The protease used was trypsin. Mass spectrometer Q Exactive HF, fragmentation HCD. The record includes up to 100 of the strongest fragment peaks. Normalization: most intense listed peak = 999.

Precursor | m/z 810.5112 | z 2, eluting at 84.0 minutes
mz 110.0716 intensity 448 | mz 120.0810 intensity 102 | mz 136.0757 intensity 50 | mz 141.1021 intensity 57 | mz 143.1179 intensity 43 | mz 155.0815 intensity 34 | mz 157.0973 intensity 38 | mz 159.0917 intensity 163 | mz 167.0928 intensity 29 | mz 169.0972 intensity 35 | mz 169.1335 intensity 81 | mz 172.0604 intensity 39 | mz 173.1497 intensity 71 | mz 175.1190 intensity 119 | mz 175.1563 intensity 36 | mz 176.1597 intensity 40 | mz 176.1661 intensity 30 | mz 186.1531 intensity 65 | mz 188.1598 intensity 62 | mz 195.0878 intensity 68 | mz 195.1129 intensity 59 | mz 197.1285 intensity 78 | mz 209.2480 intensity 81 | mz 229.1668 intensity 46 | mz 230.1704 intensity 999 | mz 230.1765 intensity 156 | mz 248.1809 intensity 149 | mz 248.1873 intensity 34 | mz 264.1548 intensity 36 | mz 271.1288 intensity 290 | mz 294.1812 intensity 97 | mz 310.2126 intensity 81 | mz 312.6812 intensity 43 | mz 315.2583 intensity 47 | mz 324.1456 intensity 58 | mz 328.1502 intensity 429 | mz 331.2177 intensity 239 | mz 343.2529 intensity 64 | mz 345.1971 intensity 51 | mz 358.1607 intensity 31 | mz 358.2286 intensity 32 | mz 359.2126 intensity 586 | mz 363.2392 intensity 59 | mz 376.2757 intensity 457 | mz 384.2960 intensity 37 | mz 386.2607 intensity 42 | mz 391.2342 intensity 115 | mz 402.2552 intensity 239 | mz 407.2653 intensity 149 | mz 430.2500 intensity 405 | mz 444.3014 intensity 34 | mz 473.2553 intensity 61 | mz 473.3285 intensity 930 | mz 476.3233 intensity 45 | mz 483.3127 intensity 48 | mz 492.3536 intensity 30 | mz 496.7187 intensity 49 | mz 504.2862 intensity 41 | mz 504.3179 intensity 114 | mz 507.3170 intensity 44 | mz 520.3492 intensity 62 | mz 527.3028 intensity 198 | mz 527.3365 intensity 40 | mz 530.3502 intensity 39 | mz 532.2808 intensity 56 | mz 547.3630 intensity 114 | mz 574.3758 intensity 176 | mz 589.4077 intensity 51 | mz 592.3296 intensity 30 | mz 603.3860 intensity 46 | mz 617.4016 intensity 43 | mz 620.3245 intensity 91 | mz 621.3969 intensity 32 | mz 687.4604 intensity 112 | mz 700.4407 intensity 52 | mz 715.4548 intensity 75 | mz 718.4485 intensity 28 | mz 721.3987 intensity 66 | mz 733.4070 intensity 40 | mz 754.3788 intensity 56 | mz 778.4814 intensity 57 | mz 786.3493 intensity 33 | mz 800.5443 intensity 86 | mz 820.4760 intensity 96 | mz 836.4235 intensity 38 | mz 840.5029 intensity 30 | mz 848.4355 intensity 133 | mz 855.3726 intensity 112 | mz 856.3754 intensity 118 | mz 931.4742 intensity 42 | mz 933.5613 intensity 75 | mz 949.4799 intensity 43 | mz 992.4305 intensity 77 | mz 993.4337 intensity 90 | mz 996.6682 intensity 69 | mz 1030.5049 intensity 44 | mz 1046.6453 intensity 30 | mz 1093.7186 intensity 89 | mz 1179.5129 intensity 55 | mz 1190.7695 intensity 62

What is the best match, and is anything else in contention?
{"[TMT6plex]-EAPPPVLLTPK[TMT6plex]": "99%"}

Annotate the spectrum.
- 376.2757: y1 +K[TMT6plex]
- 473.3285: y2 +P
- 574.3758: y3 +T
- 687.4604: y4 +L
- 800.5443: y5 +L
- 996.6682: y7 +PV
- 1093.7186: y8 +P
- 547.3630: y8 2+
- 1190.7695: y9 +P
- 359.2126: b1 +[TMT6plex]-E
- 430.2500: b2 +A
- 527.3028: b3 +P
- 820.4760: b6 +PPV
- 933.5613: b7 +L
- 1046.6453: b8 +L
- 331.2177: a1
- 402.2552: a2
- 294.1812: int PPV
- 310.2126: int PVL
- 391.2342: int PPPV
- 407.2653: int PPVL
- 504.3179: int PPPVL
- 520.3492: int PPVLL
- 617.4016: int PPPVLL
- 621.3969: int PPVLLT
- 230.1704: intact tag

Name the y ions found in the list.
y1, y2, y3, y4, y5, y7, y8 and y9.